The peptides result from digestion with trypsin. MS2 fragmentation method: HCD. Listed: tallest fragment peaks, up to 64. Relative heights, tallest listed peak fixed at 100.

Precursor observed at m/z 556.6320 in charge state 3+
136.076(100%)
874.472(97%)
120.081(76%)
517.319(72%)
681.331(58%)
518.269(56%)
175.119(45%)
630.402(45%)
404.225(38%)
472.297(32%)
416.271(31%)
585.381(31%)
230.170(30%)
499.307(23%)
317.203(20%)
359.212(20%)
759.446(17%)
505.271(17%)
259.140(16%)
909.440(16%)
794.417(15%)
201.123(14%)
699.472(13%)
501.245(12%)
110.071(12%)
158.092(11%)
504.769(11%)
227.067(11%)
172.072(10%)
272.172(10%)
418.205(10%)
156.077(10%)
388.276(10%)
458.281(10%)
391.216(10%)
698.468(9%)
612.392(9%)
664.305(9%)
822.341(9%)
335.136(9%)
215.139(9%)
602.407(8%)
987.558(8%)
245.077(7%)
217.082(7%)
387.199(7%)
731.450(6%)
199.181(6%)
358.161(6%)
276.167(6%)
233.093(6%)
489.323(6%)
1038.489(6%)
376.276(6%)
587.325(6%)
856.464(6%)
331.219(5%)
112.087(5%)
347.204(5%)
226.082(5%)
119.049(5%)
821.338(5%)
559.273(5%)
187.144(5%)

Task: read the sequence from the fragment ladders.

Since the precursor at m/z 556.6320 has charge 3+, its neutral mass is 1666.874 Da.

y ions in order from the C-terminus, measured from water plus a proton (19.018):
y1 175.119: +156.101 = R
y2 276.167: +101.048 = T
y3 347.204: +71.037 = A
y4 404.225: +57.021 = G
y5 518.269: +114.044 = N
y6 681.331: +163.062 = Y
y7 794.417: +113.086 = L/I
y8 909.440: +115.023 = D
y9 1038.489: +129.049 = E
Subtract the last y ion from the whole peptide (MH+): 629.39 = an unassigned stretch

b series from the N-terminal end, starting value H+ (1.007):
b1 317.203: +316.196 = S with the terminal +229.16
b2 416.271: +99.068 = V
b3 517.319: +101.048 = T
b4 630.402: +113.083 = L/I
b5 759.446: +129.044 = E
b6 874.472: +115.026 = D
b7 987.558: +113.086 = L/I

Result: (+229.16)-SVTLEDLYNGATR, 1666.873 Da (calculated). Telling L from I takes more than these masses.

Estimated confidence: almost certain, 99%
Marked peaks: Y immonium 136.076 | b6 874.472 | b3 517.319 | y6 681.331 | y5 518.269 | y1 175.119 | b4 630.402 | y4 404.225 | b2 416.271 | whole tag 230.170 | b3-18 499.307 | b1 317.203 | b5 759.446 | y2-17 259.140 | y8 909.440 | y7 794.417 | int(VT) 201.123 | y5-17 501.245 | y1-17 158.092 | int(ED-18) 227.067 | int(NG) 172.072 | a2 388.276 | b4-18 612.392 | y6-17 664.305 | int(YNG) 335.136 | int(TL) 215.139 | a4 602.407 | b7 987.558 | int(ED) 245.077 | int(ED-28) 217.082 | y4-17 387.199 | a5 731.450 | int(LED) 358.161 | y2 276.167 | a3 489.323 | y9 1038.489 | b6-18 856.464 | R-17 immonium 112.087 | y3 347.204 | int(TL-28) 187.144